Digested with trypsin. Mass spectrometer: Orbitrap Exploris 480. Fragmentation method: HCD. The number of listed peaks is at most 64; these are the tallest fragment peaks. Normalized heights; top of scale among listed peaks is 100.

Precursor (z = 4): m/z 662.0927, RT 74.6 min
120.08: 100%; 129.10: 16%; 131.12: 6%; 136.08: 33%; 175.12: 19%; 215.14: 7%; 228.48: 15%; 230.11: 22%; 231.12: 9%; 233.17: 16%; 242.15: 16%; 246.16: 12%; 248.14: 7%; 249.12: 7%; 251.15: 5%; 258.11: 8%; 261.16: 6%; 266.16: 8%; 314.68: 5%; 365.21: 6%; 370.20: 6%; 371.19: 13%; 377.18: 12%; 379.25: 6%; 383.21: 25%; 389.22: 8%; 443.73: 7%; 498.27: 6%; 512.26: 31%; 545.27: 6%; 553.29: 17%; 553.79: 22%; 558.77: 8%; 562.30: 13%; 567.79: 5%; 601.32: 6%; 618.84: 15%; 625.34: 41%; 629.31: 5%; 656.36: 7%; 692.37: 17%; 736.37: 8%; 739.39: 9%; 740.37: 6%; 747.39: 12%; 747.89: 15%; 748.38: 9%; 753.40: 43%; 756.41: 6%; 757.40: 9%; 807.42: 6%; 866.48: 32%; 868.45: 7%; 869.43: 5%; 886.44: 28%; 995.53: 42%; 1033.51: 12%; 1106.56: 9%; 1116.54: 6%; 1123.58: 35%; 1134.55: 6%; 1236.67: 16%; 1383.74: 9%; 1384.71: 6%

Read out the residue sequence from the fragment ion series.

A precursor at m/z 662.0927 with charge 4+ means a neutral mass of 2644.342 Da.

Beginning at water plus a proton (19.018), read the y ions from the C-terminus:
y1 175.12: +156.10 = R
y2 246.16: +71.04 = A
y3 383.21: +137.05 = H
y4 512.26: +129.05 = E
y5 625.34: +113.08 = L/I
y6 753.40: +128.06 = Q
y7 866.48: +113.08 = L/I
y8 995.53: +129.05 = E
y9 1123.58: +128.05 = Q
y10 1236.67: +113.09 = L/I
y11 1383.74: +147.07 = F
Between the last y ion and the whole peptide (MH+): 1261.61 = a gap of unknown composition

Series: b; read from: N-terminus; start: a proton (1.007):
b2 266.16: +265.15 = possibly H + K (order not shown)
b ion 656.36: +390.20 = a gap of unknown composition
b ion 757.40: +101.04 = T
b ion 886.44: +129.04 = E
b ion 1033.51: +147.07 = F
b ion 1134.55: +101.04 = T

From b 1134.55, y 1383.74 and the neutral mass: 128.07 = Q

Putting the steps together: {265.15}{390.20}TEFTQFLQELQLEHAR. This is not a full sequence. L = Leu or Ile.

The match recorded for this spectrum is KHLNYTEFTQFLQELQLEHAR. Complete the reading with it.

- KH: calculated 265.154, observed 265.15
- LNY: calculated 390.190, observed 390.20
Total: 2644.340 Da calculated, 2644.342 Da from the precursor.

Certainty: 99%
Peaks accounted for:
| m/z | ion |
|---|---|
| 175.12 | y1 |
| 246.16 | y2 |
| 383.21 | y3 |
| 512.26 | y4 |
| 625.34 | y5 |
| 753.40 | y6 |
| 866.48 | y7 |
| 995.53 | y8 |
| 498.27 | y8(2+) |
| 1123.58 | y9 |
| 562.30 | y9(2+) |
| 1236.67 | y10 |
| 618.84 | y10(2+) |
| 1383.74 | y11 |
| 692.37 | y11(2+) |
| 756.41 | y12(2+) |
| 266.16 | b2 |
| 656.36 | b5 |
| 757.40 | b6 |
| 886.44 | b7 |
| 443.73 | b7(2+) |
| 1033.51 | b8 |
| 1134.55 | b9 |
| 365.21 | y3-H2O |
| 736.37 | y6-NH3 |
| 1106.56 | y9-NH3 |
| 553.29 | y9-H2O(2+) |
| 553.79 | y9-NH3(2+) |
| 747.39 | y12-H2O(2+) |
| 747.89 | y12-NH3(2+) |
| 739.39 | b6-H2O |
| 740.37 | b6-NH3 |
| 370.20 | b6-H2O(2+) |
| 558.77 | b9-H2O(2+) |
| 230.11 | internal TQ |
| 233.17 | internal FL-CO |
| 242.15 | internal LQ |
| 249.12 | internal FT |
| 251.15 | internal HL |
| 258.11 | internal QE |
| 261.16 | internal FL |
| 371.19 | internal LQE |
| 377.18 | internal FTQ |
| 389.22 | internal QFL |
| 120.08 | imm. F |
| 136.08 | imm. Y |